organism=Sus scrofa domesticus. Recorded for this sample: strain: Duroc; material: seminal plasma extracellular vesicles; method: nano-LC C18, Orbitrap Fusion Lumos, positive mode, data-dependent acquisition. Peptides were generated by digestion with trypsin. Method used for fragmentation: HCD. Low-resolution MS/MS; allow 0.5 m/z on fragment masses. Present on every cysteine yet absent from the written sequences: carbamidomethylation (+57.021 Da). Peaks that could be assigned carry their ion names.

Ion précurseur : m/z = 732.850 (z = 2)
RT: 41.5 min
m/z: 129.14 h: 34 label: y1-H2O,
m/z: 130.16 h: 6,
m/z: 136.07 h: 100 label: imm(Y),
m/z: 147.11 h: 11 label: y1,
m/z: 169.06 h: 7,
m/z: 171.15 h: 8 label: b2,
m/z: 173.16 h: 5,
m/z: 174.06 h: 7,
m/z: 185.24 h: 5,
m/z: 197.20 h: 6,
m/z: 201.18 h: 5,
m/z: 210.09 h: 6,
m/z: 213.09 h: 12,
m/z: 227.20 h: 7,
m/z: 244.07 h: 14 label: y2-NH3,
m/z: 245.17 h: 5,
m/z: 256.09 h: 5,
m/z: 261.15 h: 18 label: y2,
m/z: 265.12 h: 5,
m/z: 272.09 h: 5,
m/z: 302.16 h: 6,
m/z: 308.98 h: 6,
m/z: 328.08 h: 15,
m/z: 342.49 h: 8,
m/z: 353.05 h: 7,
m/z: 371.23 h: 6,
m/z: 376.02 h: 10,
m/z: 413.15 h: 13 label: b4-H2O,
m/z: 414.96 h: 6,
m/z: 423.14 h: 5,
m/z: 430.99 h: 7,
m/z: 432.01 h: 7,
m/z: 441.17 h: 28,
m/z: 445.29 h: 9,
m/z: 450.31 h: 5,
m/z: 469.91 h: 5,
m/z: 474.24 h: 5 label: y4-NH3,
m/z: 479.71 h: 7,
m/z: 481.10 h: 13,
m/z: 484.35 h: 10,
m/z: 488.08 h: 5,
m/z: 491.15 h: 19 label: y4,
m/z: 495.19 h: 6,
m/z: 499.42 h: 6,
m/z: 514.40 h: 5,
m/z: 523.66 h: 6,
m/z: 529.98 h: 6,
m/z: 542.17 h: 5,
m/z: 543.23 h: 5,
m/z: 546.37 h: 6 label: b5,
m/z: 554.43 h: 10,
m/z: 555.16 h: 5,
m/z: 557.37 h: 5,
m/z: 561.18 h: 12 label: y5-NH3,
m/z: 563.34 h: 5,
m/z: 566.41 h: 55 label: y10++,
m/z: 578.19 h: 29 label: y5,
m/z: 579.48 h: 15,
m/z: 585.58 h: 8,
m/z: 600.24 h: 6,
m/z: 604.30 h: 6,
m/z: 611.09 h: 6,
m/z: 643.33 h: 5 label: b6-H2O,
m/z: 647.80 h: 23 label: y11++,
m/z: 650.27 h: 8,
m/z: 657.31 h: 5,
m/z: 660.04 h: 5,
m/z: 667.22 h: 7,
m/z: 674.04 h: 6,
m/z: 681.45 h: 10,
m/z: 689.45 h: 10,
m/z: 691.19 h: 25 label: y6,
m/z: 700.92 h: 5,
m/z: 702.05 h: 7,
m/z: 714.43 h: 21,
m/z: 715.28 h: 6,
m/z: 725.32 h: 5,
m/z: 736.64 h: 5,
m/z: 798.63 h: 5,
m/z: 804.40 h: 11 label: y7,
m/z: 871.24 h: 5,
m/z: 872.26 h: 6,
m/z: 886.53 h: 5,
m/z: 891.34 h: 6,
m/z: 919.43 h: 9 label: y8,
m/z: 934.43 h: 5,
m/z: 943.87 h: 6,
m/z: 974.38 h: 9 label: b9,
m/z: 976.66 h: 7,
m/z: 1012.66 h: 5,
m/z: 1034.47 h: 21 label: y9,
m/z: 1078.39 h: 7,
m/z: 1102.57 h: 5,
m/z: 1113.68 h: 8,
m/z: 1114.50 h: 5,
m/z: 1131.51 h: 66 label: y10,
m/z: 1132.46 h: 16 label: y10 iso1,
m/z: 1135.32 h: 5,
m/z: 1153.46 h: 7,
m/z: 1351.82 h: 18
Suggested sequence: IGYPDDIISN(+0.98)DNK (0.90); IGYPDDIISNDN(+0.98)K (0.05)
Calculated monoisotopic mass: 1463.6780 Da
Share of listed intensity explained: 48%
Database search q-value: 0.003